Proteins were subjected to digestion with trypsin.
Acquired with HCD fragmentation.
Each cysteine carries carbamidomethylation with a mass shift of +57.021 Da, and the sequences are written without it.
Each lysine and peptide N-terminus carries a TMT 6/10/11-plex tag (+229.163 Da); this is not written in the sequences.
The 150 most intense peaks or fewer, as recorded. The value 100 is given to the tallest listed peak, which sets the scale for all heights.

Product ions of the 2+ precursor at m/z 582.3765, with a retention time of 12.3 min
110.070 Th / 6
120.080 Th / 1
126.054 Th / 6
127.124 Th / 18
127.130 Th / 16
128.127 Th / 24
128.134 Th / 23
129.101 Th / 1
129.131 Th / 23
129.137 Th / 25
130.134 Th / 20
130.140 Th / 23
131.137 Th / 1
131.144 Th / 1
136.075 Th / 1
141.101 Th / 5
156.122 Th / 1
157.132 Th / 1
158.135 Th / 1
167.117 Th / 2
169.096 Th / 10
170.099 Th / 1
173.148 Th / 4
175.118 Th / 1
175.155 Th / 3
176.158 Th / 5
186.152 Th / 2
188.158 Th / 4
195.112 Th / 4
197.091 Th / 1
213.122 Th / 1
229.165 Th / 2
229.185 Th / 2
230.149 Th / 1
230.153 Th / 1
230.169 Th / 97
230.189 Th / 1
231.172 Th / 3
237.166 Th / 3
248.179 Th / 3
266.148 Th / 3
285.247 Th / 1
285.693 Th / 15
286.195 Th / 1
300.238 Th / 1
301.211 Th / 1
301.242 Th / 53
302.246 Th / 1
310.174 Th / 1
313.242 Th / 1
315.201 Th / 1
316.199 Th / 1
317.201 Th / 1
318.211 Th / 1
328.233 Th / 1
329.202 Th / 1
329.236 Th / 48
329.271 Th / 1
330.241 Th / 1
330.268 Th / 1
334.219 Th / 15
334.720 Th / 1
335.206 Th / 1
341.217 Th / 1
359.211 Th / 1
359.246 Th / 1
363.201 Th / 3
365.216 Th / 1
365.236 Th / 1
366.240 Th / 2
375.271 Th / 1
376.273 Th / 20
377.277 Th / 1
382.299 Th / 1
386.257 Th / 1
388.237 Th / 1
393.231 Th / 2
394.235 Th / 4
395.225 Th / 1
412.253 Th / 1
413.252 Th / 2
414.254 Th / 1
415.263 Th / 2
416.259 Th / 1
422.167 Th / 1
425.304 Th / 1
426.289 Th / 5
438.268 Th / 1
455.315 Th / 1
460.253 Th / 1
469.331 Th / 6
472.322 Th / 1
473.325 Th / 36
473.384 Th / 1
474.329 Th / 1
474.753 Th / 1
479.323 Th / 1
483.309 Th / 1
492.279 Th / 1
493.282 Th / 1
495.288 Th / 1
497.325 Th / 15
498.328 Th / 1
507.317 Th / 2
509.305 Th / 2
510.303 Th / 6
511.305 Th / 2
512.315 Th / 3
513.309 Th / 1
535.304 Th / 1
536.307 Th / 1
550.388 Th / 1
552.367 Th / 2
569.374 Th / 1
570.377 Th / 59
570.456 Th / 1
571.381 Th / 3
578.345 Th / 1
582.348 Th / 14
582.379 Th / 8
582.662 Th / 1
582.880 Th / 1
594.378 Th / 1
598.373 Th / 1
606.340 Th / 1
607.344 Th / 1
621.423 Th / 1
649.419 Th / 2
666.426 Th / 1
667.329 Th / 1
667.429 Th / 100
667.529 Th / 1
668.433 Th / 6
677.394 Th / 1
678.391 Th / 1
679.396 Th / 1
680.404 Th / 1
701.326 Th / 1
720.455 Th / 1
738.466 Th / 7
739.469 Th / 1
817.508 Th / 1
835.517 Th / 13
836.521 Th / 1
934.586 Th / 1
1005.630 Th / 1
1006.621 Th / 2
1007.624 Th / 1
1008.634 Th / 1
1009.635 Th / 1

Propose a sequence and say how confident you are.
VPAPPPK (confidence 0.99)

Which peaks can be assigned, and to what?
tag reporter at 127.124; tag reporter at 127.130; tag reporter at 128.127; tag reporter at 128.134; tag reporter at 129.131; tag reporter at 129.137; tag reporter at 130.134; tag reporter at 130.140; tag reporter at 131.137; tag reporter at 131.144; PA-CO internal at 141.101; PP-CO internal at 167.117; PA internal at 169.096; PA internal+i at 170.099; PP internal at 195.112; intact tag at 230.169; intact tag+i at 231.172; PAP internal at 266.148; a1 at 301.242; a1+i at 302.246; b1 at 329.236; b1+i at 330.241; y4²⁺ at 334.219; y4²⁺+i at 334.720; y1-NH3 at 359.246; PAPP internal at 363.201; y1 at 376.273; y1+i at 377.277; b2 at 426.289; y2-H2O at 455.315; PAPPP internal at 460.253; a3 at 469.331; y2 at 473.325; y2+i at 474.329; b3 at 497.325; b3+i at 498.328; y3-H2O at 552.367; y3 at 570.377; y3+i at 571.381; precursor²⁺ at 582.379; precursor²⁺+i at 582.880; b4 at 594.378; y4-H2O at 649.419; y4 at 667.429; y4+i at 668.433; y5 at 738.466; y5+i at 739.469; y6 at 835.517; y6+i at 836.521

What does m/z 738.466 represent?
What appears at m/z 738.466 is y5, namely the last 5 residues (APPPK), charge 1+.

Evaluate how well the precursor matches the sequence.
The calculated value is m/z 582.3813, and the resulting error is -8.2 ppm.

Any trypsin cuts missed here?
Missed sites: 0.

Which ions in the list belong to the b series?
b1, b2, b3 and b4.